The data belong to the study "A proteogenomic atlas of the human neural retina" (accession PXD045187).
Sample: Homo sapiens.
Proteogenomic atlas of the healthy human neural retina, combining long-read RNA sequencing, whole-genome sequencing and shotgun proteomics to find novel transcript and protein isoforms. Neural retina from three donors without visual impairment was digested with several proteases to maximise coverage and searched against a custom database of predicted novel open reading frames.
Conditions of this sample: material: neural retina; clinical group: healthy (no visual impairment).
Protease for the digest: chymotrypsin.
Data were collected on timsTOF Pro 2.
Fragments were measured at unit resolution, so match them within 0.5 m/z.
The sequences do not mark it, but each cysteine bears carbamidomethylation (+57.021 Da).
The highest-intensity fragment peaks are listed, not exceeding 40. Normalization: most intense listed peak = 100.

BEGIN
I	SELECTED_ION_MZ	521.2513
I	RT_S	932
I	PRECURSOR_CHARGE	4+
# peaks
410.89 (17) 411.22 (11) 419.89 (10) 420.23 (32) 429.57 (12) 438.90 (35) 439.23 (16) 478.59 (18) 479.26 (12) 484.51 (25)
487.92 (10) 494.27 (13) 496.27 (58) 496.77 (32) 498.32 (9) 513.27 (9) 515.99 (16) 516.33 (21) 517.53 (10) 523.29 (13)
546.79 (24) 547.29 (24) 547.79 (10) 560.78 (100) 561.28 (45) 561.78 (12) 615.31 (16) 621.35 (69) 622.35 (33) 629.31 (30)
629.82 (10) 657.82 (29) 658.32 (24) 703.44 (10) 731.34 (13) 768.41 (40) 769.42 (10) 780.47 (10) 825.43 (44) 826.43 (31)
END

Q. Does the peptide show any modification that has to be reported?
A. No modifications to list.

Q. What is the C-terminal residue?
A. The residue is phenylalanine (F).

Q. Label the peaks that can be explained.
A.
- 621.35: y5
- 768.41: y6 +F
- 825.43: y7 +G
- 494.27: b4
- 496.27: b8++
- 560.78: b9++ +E
- 629.31: b10++ +H
- 420.23: b10+++
- 657.82: b11++ +G
- 731.34: b12++ +F
- 438.90: b7++ or b11+++
- 622.35: y5 M+1
- 769.42: y6 M+1

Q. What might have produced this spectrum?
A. ARHEERPDEHGFVAREF 0.99

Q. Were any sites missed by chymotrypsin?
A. The number of missed sites is 1: after F12.